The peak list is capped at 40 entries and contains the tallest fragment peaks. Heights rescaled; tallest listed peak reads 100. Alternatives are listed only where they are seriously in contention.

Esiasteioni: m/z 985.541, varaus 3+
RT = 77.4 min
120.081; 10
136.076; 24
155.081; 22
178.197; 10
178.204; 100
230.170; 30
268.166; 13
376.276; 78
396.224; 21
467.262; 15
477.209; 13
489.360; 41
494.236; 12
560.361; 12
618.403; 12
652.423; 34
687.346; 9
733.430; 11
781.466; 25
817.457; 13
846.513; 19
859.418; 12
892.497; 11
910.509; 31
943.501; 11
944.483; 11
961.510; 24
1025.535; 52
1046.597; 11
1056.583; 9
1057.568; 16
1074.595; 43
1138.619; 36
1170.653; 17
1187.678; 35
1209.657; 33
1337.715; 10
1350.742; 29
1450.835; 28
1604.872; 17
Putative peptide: QVEHPLLSGLLYPGLQALDEEYLK[TMT6plex]
Assignment confidence: 99%
Calculated monoisotopic mass: 2953.6004 Da; Bond coverage: 15 of 23; Source protein: Tyrosine--tRNA ligase, cytoplasmic (Yars1, Q91WQ3); Residues: 155-178; Species: Mus musculus; Precursor neutral mass: 2953.601 Da; Order not fixed by the main ion series: Q1-H4, P5-L7, S8-G9, P13-L15
Matched peaks: 376.276 = y1 +K[TMT6plex], 489.360 = y2 +L, 652.423 = y3 +Y, 781.466 = y4 +E, 910.509 = y5 +E, 1025.535 = y6 +D, 1138.619 = y7 +L, 1209.657 = y8 +A, 1337.715 = y9 +Q, 1604.872 = y12 +PGL, 494.236 = b4, 817.457 = b7 +PLL, 961.510 = b9 +SG, 1074.595 = b10 +L, 1187.678 = b11 +L, 1350.742 = b12 +Y, 892.497 = y5-H2O, 477.209 = b4-NH3, 687.346 = b6-NH3, 943.501 = b9-H2O, 944.483 = b9-NH3, 1056.583 = b10-H2O, 1057.568 = b10-NH3, 1170.653 = b11-NH3, 1046.597 = a10, 155.081 = internal PG, 268.166 = internal PGL, 396.224 = internal PGLQ, 467.262 = internal PGLQA, 136.076 = imm Y, 230.170 = intact tag

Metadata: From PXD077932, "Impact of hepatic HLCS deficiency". The sample was taken from Mus musculus. Sample conditions: run type: fraction series; material: liver; genotype: Hlcs floxed; time: 24 h fasted; tmt mix: eGFP-injected control and iCre-injected Hlcs liver knockout; fraction: 5. Peptides were produced with trypsin as the protease. Fragmentation: HCD; instrument: Orbitrap Fusion Lumos.